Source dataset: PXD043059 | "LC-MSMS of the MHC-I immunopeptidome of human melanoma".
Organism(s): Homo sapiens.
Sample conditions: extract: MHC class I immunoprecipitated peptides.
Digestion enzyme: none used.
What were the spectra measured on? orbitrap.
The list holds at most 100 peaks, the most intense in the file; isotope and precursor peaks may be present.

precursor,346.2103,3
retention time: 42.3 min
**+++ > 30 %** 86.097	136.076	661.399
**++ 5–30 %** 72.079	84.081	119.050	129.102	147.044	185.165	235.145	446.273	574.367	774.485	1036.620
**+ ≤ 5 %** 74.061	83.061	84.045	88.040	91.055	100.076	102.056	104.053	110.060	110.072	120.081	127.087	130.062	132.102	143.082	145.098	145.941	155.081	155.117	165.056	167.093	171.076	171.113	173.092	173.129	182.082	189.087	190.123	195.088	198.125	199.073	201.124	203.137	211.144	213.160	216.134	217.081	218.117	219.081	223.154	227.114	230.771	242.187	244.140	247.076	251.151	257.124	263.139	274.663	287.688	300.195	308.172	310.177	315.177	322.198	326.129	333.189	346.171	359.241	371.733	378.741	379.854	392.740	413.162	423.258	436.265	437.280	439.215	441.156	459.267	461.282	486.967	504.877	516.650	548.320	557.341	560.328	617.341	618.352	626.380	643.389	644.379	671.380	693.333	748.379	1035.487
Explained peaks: y1 +L 132.102; y2 +A 203.137; y3 +R 359.241; y4 +S 446.273; y5 +K 574.367; y5 2+ 287.688; y6 +S 661.399; y7 +L 774.485; y8 2+ +V 437.280; b2 +YV 263.139; y5-NH3 557.341; y6-H2O 643.389; y6-NH3 644.379; y6-H2O 2+ 322.198; y7-H2O 2+ 378.741; a2 235.145; precursor 1036.620; LS-CO internal 173.129; VL-CO internal 185.165; SK-H2O internal 198.125; LS internal 201.124; VL internal 213.160; SK internal 216.134; SR internal 244.140; SRA internal 315.177; SKSR internal 459.267; imm V 72.079; imm K-NH3 84.081; imm L/I 86.097; imm Y 136.076
Likeliest peptide: YVLSKSRAL
Posterior probability: 0.99
Formula: C47H81N13O13 | Mass error: +1.3 ppm | Intensity explained: 76% | From protein: Glycerol-3-phosphate dehydrogenase, mitochondrial (GPD2, P43304) | Order not shown by the fragments: none